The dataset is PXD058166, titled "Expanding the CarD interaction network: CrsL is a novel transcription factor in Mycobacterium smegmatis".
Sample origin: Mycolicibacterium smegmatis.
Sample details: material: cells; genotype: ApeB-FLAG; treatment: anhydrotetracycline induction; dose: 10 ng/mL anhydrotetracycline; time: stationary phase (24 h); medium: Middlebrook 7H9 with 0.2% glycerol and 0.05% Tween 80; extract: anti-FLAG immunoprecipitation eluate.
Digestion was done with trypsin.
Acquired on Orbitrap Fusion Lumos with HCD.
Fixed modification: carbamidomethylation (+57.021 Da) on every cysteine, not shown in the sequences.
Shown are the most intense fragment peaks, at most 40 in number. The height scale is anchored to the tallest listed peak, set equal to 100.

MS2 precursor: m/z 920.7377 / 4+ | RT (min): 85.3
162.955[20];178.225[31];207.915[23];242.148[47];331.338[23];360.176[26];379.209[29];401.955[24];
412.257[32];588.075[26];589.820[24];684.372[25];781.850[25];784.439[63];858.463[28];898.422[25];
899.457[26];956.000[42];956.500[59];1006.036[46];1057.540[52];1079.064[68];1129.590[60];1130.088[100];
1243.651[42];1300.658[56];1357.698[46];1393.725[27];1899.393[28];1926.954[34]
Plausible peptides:
1. GLIQVAANEALDNLTFVINCNLQRLDGPVRGNGK 0.60
2. something unlisted 0.40
Precursor neutral mass: 3678.922 Da
Labelled peaks:
162.955[20] ?;178.225[31] ?;207.915[23] ?;242.148[47] int. VAA;331.338[23] ?;360.176[26] ?;379.209[29] ?;401.955[24] ?;
412.257[32] b4;588.075[26] ?;589.820[24] ?;684.372[25] ?;781.850[25] ?;784.439[63] y8;858.463[28] ?;898.422[25] ?;
899.457[26] y9;956.000[42] y17++;956.500[59] y17++ 13C;1006.036[46] ?;1057.540[52] ?;1079.064[68] y19++;1129.590[60] y20++;1130.088[100] y20++ 13C;
1243.651[42] ?;1300.658[56] y23++;1357.698[46] ?;1393.725[27] ?;1899.393[28] ?;1926.954[34] ?